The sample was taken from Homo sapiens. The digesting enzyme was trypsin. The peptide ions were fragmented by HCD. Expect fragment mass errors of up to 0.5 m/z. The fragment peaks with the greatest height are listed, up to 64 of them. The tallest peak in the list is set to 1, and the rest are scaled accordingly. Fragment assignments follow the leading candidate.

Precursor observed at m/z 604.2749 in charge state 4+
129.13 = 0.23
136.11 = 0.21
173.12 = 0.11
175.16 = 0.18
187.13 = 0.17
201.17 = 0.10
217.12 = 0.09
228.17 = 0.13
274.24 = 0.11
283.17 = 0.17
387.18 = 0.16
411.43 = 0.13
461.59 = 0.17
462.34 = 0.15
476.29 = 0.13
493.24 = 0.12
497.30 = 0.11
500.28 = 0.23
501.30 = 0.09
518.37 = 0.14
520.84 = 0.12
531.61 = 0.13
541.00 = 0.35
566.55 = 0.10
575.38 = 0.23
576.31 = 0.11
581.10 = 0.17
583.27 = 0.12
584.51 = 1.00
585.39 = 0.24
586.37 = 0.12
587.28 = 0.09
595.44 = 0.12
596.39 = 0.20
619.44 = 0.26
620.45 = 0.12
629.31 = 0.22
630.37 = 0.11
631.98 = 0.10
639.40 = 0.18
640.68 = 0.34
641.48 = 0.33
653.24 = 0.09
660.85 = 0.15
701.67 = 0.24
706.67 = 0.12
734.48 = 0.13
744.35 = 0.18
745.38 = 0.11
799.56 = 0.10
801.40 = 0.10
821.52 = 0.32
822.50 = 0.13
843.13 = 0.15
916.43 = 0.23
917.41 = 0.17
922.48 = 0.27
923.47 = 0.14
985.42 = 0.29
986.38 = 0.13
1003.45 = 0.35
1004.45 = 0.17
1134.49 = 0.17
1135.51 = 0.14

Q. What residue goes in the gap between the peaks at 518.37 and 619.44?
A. gap=101.07; residue=threonine (T); residue mass=101.05

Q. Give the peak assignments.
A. 584.51 is y12^2; 1003.45 is b9; 541.00 is y11^2; 640.68 is y13^2; 821.52 is y8; 985.42 is b9-H2O; 922.48 is y9; 619.44 is y6; 129.13 is a1; 916.43 is b8; 500.28 is b4; 629.31 is b5; 175.16 is y1; 744.35 is b6; 1134.49 is b10; 917.41 is b8 isotope; 1004.45 is b9 isotope; 387.18 is b3; 1135.51 is b10 isotope; 923.47 is y9 isotope; 518.37 is y5; 734.48 is y7; 822.50 is y8 isotope; 411.43 is y8^2; 706.67 is y14^2; 620.45 is y6 isotope; 630.37 is b5 isotope; 497.30 is y10^2; 801.40 is b7

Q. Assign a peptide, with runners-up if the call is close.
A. RDDIEDGDSMISSATSDTGSAKR
Match confidence: 0.99

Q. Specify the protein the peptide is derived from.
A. Protein polybromo-1 (PBRM1, Q86U86), residues 490 to 512.